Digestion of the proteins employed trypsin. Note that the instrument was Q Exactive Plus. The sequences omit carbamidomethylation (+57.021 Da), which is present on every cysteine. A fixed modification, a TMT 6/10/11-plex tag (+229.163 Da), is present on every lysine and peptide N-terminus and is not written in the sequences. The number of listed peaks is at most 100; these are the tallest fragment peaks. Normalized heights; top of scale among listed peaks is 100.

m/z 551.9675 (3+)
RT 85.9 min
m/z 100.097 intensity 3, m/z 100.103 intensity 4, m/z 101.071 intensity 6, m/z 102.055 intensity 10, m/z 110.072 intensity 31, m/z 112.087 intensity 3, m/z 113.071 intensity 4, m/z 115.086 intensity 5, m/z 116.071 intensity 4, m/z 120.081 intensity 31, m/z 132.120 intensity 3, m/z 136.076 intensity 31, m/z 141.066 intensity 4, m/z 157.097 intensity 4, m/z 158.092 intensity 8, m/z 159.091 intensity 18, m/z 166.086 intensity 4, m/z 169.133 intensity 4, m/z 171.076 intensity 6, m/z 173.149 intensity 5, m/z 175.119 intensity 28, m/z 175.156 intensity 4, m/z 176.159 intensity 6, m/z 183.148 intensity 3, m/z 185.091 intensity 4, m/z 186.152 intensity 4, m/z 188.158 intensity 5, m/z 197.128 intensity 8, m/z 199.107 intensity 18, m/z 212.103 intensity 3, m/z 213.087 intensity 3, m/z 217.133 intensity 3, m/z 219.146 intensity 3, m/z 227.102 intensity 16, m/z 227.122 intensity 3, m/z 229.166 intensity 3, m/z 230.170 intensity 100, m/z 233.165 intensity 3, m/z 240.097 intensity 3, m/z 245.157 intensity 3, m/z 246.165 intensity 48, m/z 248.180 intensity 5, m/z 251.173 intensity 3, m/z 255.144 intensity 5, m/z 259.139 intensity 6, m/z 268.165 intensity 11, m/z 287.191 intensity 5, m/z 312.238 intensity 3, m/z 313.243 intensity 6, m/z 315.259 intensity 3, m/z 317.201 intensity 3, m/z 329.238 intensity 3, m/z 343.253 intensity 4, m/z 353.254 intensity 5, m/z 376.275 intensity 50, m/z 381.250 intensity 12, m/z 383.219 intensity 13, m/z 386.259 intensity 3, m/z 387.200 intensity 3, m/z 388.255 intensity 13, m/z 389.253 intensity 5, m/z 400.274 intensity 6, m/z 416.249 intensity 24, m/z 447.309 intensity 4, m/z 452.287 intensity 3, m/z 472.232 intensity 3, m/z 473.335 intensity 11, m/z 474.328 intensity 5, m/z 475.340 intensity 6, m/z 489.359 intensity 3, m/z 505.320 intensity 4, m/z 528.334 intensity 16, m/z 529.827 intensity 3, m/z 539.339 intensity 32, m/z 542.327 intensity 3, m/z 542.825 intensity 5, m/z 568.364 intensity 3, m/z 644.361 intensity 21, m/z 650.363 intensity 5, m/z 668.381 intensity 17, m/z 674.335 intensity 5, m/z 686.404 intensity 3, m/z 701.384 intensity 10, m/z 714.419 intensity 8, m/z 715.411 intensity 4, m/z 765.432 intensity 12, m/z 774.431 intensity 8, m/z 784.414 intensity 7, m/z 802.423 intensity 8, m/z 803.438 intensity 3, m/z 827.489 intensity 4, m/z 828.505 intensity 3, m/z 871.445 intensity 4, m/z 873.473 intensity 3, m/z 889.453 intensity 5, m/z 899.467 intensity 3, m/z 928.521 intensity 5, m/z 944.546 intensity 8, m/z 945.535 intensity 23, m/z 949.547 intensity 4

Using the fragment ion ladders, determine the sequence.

The uncharged mass of the precursor at m/z 551.9675 (3+) is 1652.881 Da.

With water plus a proton (19.018) as the starting point, the y ladder from the C-terminus reads:
y1 376.275: +357.257 = K(+229.16)
y2 539.339: +163.064 = Y
y3 668.381: +129.042 = E
y4 765.432: +97.051 = P
Last y ion to whole peptide (MH+): 888.46 = a gap of unknown composition

b series (read from the N-terminus; start 1.007, a proton):
b1 416.249: +415.242 = W with the terminal +229.16
b3 644.361: +228.112 = a gap that may be D + L/I, or E + V, or M + P (this step gives no order)
b4 701.384: +57.023 = G
b5 802.423: +101.039 = T
b6 889.453: +87.030 = S

Combined: W{228.112}GTSPEYK. These steps give only the mass of each gap.

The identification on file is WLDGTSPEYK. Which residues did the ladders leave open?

228.112 Da is LD, whose residues add up to 228.111.
The peptide's calculated mass is 1652.882 Da.

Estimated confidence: 0.99
What each peak is: y1 = 376.28, y2 = 539.34, y3 = 668.38, y4 = 765.43, y4(2+) = 383.22, b1 = 416.25, b3 = 644.36, b4 = 701.38, b5 = 802.42, b6 = 889.45, y3-18 = 650.36, b5-18 = 784.41, b6-18 = 871.45, a1 = 388.26, a5 = 774.43, Imm-E = 102.06, Imm-Y = 136.08, Imm-W = 159.09, cleaved tag = 230.17